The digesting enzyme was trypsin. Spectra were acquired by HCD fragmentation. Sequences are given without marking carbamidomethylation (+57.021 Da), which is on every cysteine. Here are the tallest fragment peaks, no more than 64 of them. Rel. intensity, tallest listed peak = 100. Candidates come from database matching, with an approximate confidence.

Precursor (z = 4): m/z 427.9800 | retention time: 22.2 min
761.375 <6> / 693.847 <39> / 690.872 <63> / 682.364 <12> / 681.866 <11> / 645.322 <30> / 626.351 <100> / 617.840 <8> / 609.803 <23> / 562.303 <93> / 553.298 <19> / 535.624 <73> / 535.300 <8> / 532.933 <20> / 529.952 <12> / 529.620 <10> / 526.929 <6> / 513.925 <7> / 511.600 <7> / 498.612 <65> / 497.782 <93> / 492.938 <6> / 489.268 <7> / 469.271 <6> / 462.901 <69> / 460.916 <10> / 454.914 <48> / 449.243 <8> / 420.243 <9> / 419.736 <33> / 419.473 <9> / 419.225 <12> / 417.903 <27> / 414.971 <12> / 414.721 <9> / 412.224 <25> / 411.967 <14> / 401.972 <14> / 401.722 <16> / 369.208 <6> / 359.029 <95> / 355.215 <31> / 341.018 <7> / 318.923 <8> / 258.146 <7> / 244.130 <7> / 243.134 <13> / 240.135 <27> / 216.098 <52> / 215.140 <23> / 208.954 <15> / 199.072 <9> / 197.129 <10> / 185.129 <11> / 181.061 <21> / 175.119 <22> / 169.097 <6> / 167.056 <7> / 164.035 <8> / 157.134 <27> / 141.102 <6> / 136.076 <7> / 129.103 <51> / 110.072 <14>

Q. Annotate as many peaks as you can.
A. 175.119 (y1 +R); 355.215 (y5++); 419.736 (y6++ +E); 469.271 (y7++ +V); 497.782 (y8++ +G); 562.303 (y9++ +E); 626.351 (y10++ +K); 417.903 (y10+++); 690.872 (y11++ +E); 460.916 (y11+++); 498.612 (y12+++ +I); 216.098 (b2 +SQ); 489.268 (y8-NH3++); 553.298 (y9-H2O++); 617.840 (y10-NH3++); 681.866 (y11-H2O++); 682.364 (y11-NH3++); 199.072 (b2-NH3); 215.140 (int(IE-CO)); 240.135 (int(EK-H2O)); 243.134 (int(IE)); 258.146 (int(EK)); 110.072 (imm. H)

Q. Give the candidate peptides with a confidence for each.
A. SQIEKEGVEHQLRR - 90%

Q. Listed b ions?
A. b2.